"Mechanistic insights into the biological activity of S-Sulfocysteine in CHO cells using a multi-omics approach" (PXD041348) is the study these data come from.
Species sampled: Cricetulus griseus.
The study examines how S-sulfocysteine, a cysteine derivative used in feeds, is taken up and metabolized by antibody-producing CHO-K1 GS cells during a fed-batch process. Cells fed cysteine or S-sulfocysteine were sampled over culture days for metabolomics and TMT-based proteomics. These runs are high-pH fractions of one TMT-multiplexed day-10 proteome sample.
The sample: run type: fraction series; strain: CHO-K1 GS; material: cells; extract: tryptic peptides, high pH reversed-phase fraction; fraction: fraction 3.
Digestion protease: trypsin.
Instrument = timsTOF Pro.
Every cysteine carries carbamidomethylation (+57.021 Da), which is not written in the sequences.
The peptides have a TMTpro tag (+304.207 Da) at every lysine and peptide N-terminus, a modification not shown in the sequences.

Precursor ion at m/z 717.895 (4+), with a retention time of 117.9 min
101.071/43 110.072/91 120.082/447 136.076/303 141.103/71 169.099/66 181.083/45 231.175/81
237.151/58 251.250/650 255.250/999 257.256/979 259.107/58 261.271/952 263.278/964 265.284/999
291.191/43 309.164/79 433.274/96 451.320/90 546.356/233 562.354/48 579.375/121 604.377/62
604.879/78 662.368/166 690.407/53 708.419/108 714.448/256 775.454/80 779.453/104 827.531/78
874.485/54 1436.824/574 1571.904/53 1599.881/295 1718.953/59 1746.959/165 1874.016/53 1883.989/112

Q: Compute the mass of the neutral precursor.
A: Computed: 2867.551 Da. Method: (m/z − 1.00728) × 4.

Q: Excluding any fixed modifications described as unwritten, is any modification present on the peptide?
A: No modification to report.

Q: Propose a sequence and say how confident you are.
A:
#1 IDEIKNDYFQNTAEQK (99%)

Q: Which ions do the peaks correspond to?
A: 1436.82 (b7), 120.08 (imm F), 136.08 (imm Y), 1599.88 (b8), 662.37 (b3), 1746.96 (b9), 579.38 (y2), 708.42 (y3), 779.45 (y4), 451.32 (y1), 775.45 (b4), 604.88 (b5^2 isotope), 604.38 (b5^2), 1718.95 (a9), 690.41 (y3-18), 562.35 (y2-17), 101.07 (imm Q)

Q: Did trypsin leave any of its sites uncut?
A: 1, after K5.

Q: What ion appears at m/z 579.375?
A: Ion: y2. m/z: 579.375. Corresponds to the last 2 residues (QK), charge 1+.

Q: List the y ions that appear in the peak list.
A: y1, y2, y3 and y4.